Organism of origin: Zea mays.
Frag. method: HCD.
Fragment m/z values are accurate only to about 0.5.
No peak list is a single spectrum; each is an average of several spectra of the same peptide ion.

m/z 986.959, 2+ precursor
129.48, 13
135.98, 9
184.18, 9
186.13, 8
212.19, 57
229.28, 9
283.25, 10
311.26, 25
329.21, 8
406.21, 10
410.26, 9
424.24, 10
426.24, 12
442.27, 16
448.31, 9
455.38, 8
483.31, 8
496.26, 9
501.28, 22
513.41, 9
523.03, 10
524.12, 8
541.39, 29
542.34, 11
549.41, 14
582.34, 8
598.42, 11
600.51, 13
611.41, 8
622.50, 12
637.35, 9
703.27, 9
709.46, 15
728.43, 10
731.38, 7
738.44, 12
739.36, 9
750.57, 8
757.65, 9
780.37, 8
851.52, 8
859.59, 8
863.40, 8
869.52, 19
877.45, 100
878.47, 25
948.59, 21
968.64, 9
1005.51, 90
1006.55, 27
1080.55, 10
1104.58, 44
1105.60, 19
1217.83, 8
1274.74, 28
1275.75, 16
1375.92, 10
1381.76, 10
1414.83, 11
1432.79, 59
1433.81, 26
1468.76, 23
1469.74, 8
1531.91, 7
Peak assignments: y8 877.45, y10 1005.51, y15 1432.79, y11 1104.58, b5 541.39, y13 1274.74, y10 isotope 1006.55, y15 isotope 1433.81, y8 isotope 878.47, y9 948.59, b9 869.52, y11 isotope 1105.60, b4 442.27, y13 isotope 1275.75, y6 709.46, y5 549.41, b8-H2O 738.44, b6 598.42, y15-H2O 1414.83, b5 isotope 542.34, b4-H2O 424.24, a8 728.43, y14 1375.92, b10 968.64, y16-H2O++ 757.65, a5 513.41, y7 780.37, y12 1217.83, b9-H2O 851.52, y16 1531.91
Ranking: {"DDPNVGTGLVGAPAC(+57.02)GDVMK": "firm"}
Monoisotopic mass: 1971.9030 Da; Explained intensity: 63%; Order not shown by the fragments: D1-N4, G16-K20